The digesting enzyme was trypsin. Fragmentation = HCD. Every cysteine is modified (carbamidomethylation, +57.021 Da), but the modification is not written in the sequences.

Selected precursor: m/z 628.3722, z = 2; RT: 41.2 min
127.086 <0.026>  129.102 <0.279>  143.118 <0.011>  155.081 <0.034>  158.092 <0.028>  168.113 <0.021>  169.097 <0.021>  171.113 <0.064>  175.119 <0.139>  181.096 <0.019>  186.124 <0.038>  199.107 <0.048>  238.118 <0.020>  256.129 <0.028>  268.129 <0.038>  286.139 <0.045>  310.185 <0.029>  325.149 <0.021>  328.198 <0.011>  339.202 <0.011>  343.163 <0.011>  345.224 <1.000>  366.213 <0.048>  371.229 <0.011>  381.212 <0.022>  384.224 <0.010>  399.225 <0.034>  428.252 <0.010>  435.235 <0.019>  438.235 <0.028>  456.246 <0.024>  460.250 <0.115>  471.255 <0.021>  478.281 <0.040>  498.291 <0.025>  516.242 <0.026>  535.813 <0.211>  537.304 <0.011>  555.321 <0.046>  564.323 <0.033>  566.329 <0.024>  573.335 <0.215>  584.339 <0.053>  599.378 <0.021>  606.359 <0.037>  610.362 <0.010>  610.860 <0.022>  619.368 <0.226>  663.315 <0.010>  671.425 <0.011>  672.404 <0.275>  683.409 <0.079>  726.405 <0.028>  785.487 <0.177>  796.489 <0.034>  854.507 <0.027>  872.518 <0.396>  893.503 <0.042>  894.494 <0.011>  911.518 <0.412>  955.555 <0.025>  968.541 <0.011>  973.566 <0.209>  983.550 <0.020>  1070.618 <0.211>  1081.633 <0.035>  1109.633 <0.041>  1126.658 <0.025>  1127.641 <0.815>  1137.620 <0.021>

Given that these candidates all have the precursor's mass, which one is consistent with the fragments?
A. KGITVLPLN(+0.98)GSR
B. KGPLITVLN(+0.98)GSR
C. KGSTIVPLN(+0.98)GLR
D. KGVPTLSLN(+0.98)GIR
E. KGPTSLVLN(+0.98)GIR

E = KGPTSLVLN(+0.98)GIR. For the b and y ions, the match counts are 7 for A, 8 for B, 14 for C, 14 for D and 21 for E.

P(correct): 99%
Annotated peaks:
internal-GP-CO	127.086
internal-GI-CO	143.118
internal-GP	155.081
y1-NH3	158.092
b2-H2O	168.113
b2-NH3	169.097
internal-GI	171.113
y1	175.119
internal-PT-H2O	181.096
b2	186.124
internal-PT	199.107
internal-GPT-H2O	238.118
internal-GPT	256.129
internal-PTS-H2O	268.129
internal-PTS	286.139
y3-NH3	328.198
internal-GPTS	343.163
y3	345.224
b4-H2O	366.213
b4	384.224
internal-PTSL	399.225
y8-NH3²⁺	428.252
y4	460.250
b5	471.255
y9-H2O²⁺	478.281
internal-PTSLV	498.291
y10²⁺	535.813
y11-H2O²⁺	555.321
y11²⁺	564.323
b6-H2O	566.329
y5	573.335
b6	584.339
prec-H2O²⁺	619.368
y6	672.404
b7	683.409
y7	785.487
b8	796.489
y8-H2O	854.507
y8	872.518
b9-H2O	893.503
b9-NH3	894.494
b9	911.518
y9-H2O	955.555
b10	968.541
y9	973.566
y10	1070.618
b11	1081.633
y11-H2O	1109.633
y11	1127.641